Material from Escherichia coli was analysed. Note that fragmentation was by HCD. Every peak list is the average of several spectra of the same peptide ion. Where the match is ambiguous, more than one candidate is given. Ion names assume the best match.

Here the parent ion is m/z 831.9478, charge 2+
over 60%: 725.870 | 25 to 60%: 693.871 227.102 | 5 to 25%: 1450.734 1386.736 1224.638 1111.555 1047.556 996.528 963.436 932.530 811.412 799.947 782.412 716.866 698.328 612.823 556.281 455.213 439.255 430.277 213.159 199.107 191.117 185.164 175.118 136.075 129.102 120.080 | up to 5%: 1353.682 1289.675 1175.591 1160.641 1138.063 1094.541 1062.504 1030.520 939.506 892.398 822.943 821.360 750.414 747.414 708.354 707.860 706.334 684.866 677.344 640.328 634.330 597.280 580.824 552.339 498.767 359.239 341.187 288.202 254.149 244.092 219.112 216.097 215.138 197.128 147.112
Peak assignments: 175.118 y1+, 597.280 y5+, 698.328 y6+, 811.412 y7+, 939.506 y8+, 996.528 y9+, 498.767 y9++, 1111.555 y10+, 556.281 y10++, 1224.638 y11+, 612.823 y11++, 1353.682 y12+, 677.344 y12++, 1450.734 y13+, 725.870 y13++, 782.412 y14++, 213.159 b2+, 439.255 b4+, 552.339 b5+, 634.330 y6-CH4SO+, 747.414 y7-CH4SO+, 932.530 y9-CH4SO+, 1047.556 y10-CH4SO+, 1160.641 y11-CH4SO+, 580.824 y11-CH4SO++, 1289.675 y12-CH4SO+, 1386.736 y13-CH4SO+, 693.871 y13-CH4SO++, 716.866 y13-H2O++, 750.414 y14-CH4SO++, 185.164 a2+, 799.947 prec-CH4SO++, 822.943 prec-H2O++, 191.117 int(AF-CO), 197.128 int(LT-H2O), 199.107 int(PE-CO), 215.138 int(LT), 219.112 int(AF), 227.102 int(PE), 455.213 int(PELN(+0.98)), 640.328 int(PELN(+0.98)GK), 120.080 F immonium
Putative peptide: VLPELN(+0.98)GKLTGM(+15.99)AFR (99%)
PTMs: deamidation on N6 and oxidation on M12
Formula: C74H123N19O22S
Matched intensity: 84%
Order not shown by the fragments: G11-F14